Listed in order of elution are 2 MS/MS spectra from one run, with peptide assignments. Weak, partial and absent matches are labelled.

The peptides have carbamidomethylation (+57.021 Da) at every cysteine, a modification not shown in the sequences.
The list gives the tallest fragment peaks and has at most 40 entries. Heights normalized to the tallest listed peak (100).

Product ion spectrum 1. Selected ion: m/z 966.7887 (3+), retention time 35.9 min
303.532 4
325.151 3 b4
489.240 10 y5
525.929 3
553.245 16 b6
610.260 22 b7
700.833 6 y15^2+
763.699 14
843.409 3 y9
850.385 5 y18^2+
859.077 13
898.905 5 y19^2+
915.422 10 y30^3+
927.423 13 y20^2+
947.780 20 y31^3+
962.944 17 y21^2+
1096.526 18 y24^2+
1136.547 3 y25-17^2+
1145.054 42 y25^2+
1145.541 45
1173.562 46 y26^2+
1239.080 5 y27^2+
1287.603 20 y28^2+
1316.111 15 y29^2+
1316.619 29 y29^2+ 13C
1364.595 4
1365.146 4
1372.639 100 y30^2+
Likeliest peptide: GPP[Oxidation]GPMGPPGLAGPP[Oxidation]GESGREGAPGAEGSP[Oxidation]GR
Probability: 0.35
Also possible: none in contention

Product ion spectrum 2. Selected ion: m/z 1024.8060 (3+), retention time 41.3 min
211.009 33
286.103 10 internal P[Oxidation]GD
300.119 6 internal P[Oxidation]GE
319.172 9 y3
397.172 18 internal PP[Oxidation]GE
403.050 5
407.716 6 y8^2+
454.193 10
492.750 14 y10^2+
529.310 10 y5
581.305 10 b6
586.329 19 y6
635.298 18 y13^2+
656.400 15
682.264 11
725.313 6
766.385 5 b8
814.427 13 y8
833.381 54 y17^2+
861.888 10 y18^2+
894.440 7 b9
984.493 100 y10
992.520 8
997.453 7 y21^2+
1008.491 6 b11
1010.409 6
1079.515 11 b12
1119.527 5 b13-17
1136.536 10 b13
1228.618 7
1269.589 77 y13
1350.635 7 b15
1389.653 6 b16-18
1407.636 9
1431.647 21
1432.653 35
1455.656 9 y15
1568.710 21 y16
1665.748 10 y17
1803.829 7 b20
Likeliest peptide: GPQGLQGQQGGAGP[Oxidation]TGPP[Oxidation]GEP[Oxidation]GDP[Oxidation]GPMGPIGSR
Probability: 0.70
Also possible: none in contention

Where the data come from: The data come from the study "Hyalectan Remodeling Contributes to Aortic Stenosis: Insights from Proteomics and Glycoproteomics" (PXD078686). The sample was prepared from Homo sapiens. Human aortic valve leaflets from heart transplant donors (controls) and from patients with calcific aortic valve disease, the latter split into noncalcified and calcified regions, were profiled by extracellular matrix proteomics to study hyalectan remodelling. This dataset holds the guanidine hydrochloride (core matrisome) extracts. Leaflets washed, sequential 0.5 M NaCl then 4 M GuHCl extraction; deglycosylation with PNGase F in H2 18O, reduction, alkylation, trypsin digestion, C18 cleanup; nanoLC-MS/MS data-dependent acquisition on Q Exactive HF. Sample details: material: aortic valve leaflet; extract: 4 M guanidine hydrochloride extract (core matrisome), deglycosylated. Peptides were produced with trypsin as the protease. Which instrument and fragmentation? Q Exactive HF and HCD.